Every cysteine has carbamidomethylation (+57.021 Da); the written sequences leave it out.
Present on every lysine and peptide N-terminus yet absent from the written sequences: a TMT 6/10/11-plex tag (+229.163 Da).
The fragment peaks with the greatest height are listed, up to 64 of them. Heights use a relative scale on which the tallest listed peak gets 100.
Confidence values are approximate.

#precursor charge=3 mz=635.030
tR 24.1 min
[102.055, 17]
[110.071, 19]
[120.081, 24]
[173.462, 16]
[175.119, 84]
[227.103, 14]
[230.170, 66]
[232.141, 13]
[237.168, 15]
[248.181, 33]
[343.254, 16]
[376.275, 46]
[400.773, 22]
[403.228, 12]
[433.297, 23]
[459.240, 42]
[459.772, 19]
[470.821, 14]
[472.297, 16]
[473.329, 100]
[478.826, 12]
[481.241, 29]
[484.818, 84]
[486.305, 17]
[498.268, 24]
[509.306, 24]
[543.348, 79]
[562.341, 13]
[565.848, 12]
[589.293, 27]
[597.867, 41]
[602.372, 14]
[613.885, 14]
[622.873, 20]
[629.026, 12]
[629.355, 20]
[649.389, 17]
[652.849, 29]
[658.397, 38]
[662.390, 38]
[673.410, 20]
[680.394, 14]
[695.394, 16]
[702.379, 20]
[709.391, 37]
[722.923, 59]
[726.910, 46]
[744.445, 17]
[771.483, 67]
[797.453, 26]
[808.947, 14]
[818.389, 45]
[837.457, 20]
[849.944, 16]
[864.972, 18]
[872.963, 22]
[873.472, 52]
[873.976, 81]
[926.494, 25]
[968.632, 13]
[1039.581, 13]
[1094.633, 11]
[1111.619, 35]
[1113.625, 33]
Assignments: 102.055 [imm. E], 120.081 [imm. F], 175.119 [y1], 230.170 [cleaved tag], 459.240 [b2], 478.826 [y6++], 486.305 [y4], 543.348 [y7++], 629.026 [p-H2O+++], 629.355 [p-NH3+++], 649.389 [y9++], 652.849 [b7++], 709.391 [b8++], 722.923 [y10++], 818.389 [b5]
Candidates, best first:
1. NDFPDEKIPTLR: firm, 99%
Modified residues: only the fixed ones | Theoretical neutral mass: 1902.0617 Da | Matched intensity: 30% | Backbone bonds with an ion: 7 of 11 | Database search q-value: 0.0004 | Organism: Homo sapiens | Neutral mass: 1902.068 Da
Probable second peptide in the scan: KAAAPAPEEEMDECEQALAAEPK, charge 5, m/z 635.33; its peaks: 376.275 [y1], 473.329 [y2], 602.372 [y3], 673.410 [y4], 744.445 [y5], 968.632 [b6]

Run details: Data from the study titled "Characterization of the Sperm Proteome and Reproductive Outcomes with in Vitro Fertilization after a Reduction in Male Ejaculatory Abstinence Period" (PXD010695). Sampled organism(s): Homo sapiens. Recorded for this sample: material: sperm from semen; clinical group: normal. Enzyme: trypsin. Which instrument and fragmentation? Orbitrap Fusion and HCD.